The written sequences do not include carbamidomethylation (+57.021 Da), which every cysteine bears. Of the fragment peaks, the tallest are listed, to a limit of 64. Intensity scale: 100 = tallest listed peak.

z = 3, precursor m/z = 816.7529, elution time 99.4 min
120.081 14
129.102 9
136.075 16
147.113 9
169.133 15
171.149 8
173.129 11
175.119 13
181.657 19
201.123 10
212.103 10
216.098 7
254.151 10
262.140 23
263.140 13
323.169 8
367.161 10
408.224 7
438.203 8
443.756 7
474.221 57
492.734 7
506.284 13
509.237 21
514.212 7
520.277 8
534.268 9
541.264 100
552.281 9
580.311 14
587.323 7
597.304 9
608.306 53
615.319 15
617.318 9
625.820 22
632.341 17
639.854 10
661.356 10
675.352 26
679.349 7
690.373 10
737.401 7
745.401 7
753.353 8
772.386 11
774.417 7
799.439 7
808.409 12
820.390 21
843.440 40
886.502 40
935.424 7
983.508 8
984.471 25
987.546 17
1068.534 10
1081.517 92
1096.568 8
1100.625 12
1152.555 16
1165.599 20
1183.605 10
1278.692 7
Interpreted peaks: 541.264 = y11++ | 1081.517 = y11+ | 474.221 = y4+ | 843.440 = b8+ | 984.471 = y10+ | 262.140 = y2+ | 509.237 = PPDGAA internal | 1165.599 = b12-H2O+ | 632.341 = b6+ | 1152.555 = y12+ | 615.319 = b6-NH3+ | 120.081 = Imm-F | 772.386 = y8+ | 173.129 = SL-CO internal | 254.151 = b3-H2O+ | 212.103 = PN internal | 1183.605 = b12+ | 367.161 = PPDG internal | 201.123 = SL internal | 147.113 = y1+ | 552.281 = PNPVGS internal | 129.102 = y1-H2O+ | 438.203 = PPDGA internal | 492.734 = y10++ | 1278.692 = b13-H2O+ | 408.224 = VPNP internal
Proposed peptides:
1) LGTFNVPNPVGSLAPPDGAAVPDDK	highly likely
PTMs: none
Molecular formula: C109H170N28O36
Calculated mass: 2447.2333 Da
Bonds covered: 10 of 24
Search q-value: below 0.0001
Species: Mycobacterium tuberculosis
Measured neutral mass: 2447.237 Da
Stretches of unproven order: L1-V6, P7-N8, P9-S12, P16-D17, G18-V21, P22-D23

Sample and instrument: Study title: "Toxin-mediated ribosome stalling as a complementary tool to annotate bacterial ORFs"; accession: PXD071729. The sample is from Mycobacterium tuberculosis H37Rv. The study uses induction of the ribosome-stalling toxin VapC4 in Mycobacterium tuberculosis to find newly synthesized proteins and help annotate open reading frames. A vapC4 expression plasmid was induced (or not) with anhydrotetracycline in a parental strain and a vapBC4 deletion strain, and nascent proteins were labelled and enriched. Protein digestion was performed with trypsin. The peptides were measured on Orbitrap Eclipse.